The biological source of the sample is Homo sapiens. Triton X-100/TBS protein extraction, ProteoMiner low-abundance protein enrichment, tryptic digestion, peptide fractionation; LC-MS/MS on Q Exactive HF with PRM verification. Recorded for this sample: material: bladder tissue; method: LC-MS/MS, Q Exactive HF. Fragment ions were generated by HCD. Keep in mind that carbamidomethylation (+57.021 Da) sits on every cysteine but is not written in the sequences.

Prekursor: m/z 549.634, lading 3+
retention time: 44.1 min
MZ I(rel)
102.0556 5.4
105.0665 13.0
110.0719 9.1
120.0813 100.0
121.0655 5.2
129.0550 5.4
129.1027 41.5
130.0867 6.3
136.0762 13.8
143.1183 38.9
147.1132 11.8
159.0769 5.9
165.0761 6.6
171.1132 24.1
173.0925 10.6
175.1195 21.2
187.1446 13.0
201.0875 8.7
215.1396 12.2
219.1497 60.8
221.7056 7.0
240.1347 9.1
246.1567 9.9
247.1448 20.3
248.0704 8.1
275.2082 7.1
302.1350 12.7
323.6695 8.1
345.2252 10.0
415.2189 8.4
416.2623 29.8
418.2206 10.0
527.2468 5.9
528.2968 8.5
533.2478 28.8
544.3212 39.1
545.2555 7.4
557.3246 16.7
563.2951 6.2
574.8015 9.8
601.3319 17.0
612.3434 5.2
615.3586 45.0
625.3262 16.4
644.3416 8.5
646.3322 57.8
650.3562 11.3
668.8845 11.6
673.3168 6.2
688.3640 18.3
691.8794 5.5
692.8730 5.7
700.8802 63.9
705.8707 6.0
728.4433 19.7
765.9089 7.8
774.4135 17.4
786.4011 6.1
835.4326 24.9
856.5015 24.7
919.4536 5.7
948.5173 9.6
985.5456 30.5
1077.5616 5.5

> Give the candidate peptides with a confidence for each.
1) VFTGEKEQLAQAVAR [0.99]

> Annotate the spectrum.
immonium E (102.06) | immonium F (120.08) | AV-CO internal (143.12) | TG internal (159.08) | AV internal (171.11) | y1 (175.12) | a2 (219.15) | y2 (246.16) | b2 (247.14) | y3 (345.23) | y4 (416.26) | y5 (544.32) | y10++ (557.32) | y6 (615.36) | b6-H2O (644.34) | y12++ (650.36) | y13-H2O++ (691.88) | y13++ (700.88) | y7 (728.44) | y14++ (774.41) | y8 (856.50) | b8 (919.45) | y9 (985.55)

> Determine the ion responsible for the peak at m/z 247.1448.
The ion observed at m/z 247.1448 is b2. It represents the first 2 residues (VF), charge 1+.

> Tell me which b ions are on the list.
b2 and b8.

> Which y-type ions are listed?
y1, y2, y3, y4, y5, y6, y7, y8, y9, y10, y12, y13 and y14.